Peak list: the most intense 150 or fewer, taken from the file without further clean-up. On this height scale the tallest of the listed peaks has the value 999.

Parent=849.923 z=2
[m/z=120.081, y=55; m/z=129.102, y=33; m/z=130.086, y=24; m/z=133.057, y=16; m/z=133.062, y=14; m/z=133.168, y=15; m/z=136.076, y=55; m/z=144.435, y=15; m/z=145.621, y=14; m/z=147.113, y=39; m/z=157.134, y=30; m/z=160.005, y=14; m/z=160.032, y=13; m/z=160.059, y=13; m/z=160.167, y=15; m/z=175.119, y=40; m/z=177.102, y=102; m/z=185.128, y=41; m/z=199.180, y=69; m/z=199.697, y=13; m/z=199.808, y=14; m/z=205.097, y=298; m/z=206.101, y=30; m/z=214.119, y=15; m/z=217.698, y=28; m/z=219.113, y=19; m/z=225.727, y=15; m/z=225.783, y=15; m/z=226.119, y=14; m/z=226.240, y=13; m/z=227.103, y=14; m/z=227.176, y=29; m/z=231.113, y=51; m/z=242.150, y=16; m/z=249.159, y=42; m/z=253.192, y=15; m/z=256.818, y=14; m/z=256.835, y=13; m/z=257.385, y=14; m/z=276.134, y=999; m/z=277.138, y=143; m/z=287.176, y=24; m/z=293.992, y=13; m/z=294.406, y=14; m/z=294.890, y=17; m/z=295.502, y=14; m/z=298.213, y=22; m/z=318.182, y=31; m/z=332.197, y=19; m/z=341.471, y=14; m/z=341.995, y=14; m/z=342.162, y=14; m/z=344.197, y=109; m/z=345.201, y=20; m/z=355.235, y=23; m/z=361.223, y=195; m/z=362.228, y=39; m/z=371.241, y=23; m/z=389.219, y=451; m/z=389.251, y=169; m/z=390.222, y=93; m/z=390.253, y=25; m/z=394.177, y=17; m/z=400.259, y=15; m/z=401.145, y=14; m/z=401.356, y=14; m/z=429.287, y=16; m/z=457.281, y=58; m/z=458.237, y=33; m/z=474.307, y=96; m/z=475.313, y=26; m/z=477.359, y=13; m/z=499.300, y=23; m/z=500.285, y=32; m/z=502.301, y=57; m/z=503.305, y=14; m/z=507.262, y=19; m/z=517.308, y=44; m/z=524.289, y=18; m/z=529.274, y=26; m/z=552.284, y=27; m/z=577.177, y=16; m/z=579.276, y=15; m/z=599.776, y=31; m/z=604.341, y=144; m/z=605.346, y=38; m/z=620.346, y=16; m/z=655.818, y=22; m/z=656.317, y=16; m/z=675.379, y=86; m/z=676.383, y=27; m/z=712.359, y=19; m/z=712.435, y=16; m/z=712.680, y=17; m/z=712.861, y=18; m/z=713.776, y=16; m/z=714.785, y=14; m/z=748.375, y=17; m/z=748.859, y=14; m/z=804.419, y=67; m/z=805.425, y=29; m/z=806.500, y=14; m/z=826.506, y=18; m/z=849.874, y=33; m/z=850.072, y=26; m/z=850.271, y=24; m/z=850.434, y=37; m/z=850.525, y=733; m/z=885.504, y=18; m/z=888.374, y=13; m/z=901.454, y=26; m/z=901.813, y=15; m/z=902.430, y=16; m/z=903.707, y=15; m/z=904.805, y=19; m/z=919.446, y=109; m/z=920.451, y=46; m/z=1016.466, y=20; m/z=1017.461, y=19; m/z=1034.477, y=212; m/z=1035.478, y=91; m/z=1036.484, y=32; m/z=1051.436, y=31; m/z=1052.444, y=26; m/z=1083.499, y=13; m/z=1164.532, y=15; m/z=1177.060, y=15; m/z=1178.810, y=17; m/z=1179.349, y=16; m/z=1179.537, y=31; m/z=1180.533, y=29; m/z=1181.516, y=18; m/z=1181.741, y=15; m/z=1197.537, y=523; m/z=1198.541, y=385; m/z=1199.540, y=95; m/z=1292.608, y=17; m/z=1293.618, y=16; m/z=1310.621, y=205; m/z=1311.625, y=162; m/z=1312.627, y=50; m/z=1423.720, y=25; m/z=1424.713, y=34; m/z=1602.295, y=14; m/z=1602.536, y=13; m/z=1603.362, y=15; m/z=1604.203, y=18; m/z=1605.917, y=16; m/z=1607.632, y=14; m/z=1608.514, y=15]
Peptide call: GFALIYDDEASQK[GG]K, probability 99%
Mods: a diglycine remnant of ubiquitin on K13
Calculated mass: 1697.8261 Da
Bond coverage: 12 of 13
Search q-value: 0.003
Residues whose order the peaks leave open: G1-F2
Peak labels: 120.081 imm. F; 129.102 y1-H2O; 130.086 y1-NH3; 136.076 imm. Y; 147.113 y1; 157.134 int AL-CO; 177.102 a2; 185.128 int AL; 199.180 int LI-CO; 205.097 b2; 206.101 b2+i; 219.113 int FA; 227.176 int LI; 276.134 b3; 277.138 b3+i; 298.213 int ALI; 332.197 int FAL; 361.223 a4; 362.228 a4+i; 371.241 y2-H2O; 389.219 b4; 389.251 y2; 390.222 b4+i; 390.253 y2+i; 458.237 int SQK[GG]; 474.307 a5; 475.313 a5+i; 499.300 y3-H2O; 500.285 y3-NH3; 502.301 b5; 503.305 b5+i; 517.308 y3; 529.274 int ASQK[GG]; 604.341 y4; 605.346 y4+i; 655.818 y10^2; 656.317 y10^2+i; 675.379 y5; 676.383 y5+i; 712.359 y11^2; 712.861 y11^2+i; 804.419 y6; 805.425 y6+i; 902.430 y7-NH3; 919.446 y7; 920.451 y7+i; 1016.466 y8-H2O; 1017.461 y8-H2O+i; 1034.477 y8; 1035.478 y8+i; 1036.484 y8+2i; 1164.532 b11-H2O; 1179.537 y9-H2O; 1180.533 y9-H2O+i; 1197.537 y9; 1198.541 y9+i; 1199.540 y9+2i; 1292.608 y10-H2O; 1293.618 y10-H2O+i; 1310.621 y10; 1311.625 y10+i; 1312.627 y10+2i; 1423.720 y11; 1424.713 y11+i

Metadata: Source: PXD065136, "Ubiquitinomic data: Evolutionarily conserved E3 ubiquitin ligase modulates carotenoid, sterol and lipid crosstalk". Sampled organism(s): Phaffia rhodozyma. Sample details: strain: CBS 6938; material: cells; time: 12 h culture; extract: K-ε-GG ubiquitin remnant peptide enrichment. Digestion enzyme: trypsin. Acquired on Q Exactive HF-X with HCD.